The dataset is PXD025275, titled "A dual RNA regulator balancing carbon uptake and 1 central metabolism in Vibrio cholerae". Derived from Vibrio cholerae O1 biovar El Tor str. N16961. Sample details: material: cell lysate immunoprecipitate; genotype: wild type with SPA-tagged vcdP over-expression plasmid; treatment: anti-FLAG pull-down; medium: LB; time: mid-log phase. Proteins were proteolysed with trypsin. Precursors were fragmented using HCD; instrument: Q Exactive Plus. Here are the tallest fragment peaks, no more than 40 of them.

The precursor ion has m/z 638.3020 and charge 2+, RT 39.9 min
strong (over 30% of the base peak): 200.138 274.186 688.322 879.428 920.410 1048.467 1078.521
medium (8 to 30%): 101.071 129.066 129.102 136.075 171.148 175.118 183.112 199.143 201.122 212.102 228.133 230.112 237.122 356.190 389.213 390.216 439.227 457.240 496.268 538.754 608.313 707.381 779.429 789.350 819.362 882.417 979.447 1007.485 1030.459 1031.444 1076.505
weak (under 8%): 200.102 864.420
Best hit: NIQTMPSDDVR
Assignment confidence: 0.99
Modifications: none | Chemical formula: C51H86N16O20S | Calculated mass: 1274.5925 Da | Matched intensity: 59% | Bond coverage: 7 of 10 | Protein match: DUF3696 domain-containing protein (VC_A0200, Q9KMW6) | Species: Vibrio cholerae | Precursor neutral mass: 1274.589 Da
Peaks accounted for: y1 = 175.118 | y2 = 274.186 | y3 = 389.213 | y6 = 688.322 | y7 = 819.362 | y8 = 920.410 | y9 = 1048.467 | b2 = 228.133 | b3 = 356.190 | b4 = 457.240 | y9-H2O = 1030.459 | y9-NH3 = 1031.444 | b4-H2O = 439.227 | a2 = 200.138 | int. QT-H2O = 212.102 | int. QT = 230.112 | imm(Q) = 101.071